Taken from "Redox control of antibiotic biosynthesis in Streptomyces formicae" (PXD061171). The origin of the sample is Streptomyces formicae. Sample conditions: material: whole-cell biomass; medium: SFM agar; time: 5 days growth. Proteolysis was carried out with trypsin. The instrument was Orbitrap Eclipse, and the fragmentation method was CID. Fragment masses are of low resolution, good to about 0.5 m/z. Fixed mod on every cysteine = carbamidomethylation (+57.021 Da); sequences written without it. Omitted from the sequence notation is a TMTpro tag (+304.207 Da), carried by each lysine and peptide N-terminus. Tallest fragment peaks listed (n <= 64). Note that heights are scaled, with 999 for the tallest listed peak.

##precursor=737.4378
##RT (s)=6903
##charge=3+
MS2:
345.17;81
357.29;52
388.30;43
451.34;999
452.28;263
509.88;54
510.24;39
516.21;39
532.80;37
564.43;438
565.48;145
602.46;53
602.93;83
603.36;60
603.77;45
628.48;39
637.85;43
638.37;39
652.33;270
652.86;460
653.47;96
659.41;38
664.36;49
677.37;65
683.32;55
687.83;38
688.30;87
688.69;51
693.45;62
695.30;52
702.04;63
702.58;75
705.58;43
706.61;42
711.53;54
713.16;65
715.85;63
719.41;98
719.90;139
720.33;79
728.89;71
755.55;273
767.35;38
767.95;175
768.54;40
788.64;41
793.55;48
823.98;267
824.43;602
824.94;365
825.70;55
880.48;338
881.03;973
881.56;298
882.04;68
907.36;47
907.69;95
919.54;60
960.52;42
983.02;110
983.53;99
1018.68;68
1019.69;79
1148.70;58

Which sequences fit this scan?
  VLLSAMVEGVDDLLK (99%)

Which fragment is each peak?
{"y1": 451.34, "y1 M+1": 452.28, "b7++": 509.88, "y2": 564.43, "y2 M+1": 565.48, "a3": 602.46, "b9++": 602.93, "b10++": 652.86, "y3": 677.37, "b5": 788.64, "b13++": 824.43, "b14++": 880.48, "y5": 907.69, "b6": 919.54, "b7": 1018.68}

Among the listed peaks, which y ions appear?
y1, y2, y3 and y5.

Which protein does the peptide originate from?
VOC domain-containing protein (KY5_0386c, A0A291Q1N5), residues 67 to 81.

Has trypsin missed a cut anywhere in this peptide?
Count: 0.